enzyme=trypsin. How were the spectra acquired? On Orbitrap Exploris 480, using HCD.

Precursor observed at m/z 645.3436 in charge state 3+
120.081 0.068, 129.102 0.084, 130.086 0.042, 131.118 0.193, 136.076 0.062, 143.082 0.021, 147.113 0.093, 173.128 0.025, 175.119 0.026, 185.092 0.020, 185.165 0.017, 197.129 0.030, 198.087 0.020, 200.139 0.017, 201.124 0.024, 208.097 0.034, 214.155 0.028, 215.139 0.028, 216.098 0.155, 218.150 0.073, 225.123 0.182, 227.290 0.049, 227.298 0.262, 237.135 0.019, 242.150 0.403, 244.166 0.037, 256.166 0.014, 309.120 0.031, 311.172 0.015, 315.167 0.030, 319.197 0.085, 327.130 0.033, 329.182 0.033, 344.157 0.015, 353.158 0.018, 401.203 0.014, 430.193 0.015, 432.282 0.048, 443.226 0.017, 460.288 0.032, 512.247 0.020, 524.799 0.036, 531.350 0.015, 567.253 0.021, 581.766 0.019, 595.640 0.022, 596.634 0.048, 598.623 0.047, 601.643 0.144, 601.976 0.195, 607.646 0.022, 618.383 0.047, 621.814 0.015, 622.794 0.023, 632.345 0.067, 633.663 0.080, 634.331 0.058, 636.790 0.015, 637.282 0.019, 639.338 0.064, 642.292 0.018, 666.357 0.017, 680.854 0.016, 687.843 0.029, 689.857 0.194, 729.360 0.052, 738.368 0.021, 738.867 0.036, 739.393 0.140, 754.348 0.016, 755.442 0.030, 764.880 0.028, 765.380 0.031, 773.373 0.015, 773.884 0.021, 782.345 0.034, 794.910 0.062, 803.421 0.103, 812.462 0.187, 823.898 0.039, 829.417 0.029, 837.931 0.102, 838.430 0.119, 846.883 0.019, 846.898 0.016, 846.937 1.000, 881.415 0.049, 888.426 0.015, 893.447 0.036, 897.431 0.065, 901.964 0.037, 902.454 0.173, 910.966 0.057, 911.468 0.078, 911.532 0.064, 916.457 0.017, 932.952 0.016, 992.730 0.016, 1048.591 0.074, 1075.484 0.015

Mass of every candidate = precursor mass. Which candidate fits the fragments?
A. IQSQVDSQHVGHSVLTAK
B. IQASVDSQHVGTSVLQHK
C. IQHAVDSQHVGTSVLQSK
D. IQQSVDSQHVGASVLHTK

A, IQSQVDSQHVGHSVLTAK.

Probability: 99%
Identified fragments: 147.113: y1+, 218.150: y2+, 319.197: y3+, 432.282: y4+, 531.350: y5+, 618.383: y6+, 755.442: y7+, 812.462: y8+, 911.532: y9+, 1048.591: y10+, 524.799: y10++, 632.345: y12++, 689.857: y13++, 739.393: y14++, 803.421: y15++, 846.937: y16++, 910.966: y17++, 607.646: y17+++, 242.150: b2+, 329.182: b3+, 512.247: b9++, 129.102: y1-H2O+, 130.086: y1-NH3+, 200.139: y2-H2O+, 201.124: y2-NH3+, 680.854: y13-H2O++, 794.910: y15-NH3++, 837.931: y16-H2O++, 838.430: y16-NH3++, 901.964: y17-H2O++, 902.454: y17-NH3++, 225.123: b2-NH3+, 311.172: b3-H2O+, 214.155: a2+, 639.338: precursor-H2O+++, 197.129: int LT-H2O, 198.087: int QS-H2O, 215.139: int LT, 216.098: int QS, 237.135: int HV, 315.167: int SQV, 344.157: int QSQ, 353.158: int SQH, 430.193: int SQVD, 443.226: int QSQV, 911.468: y17++ isotope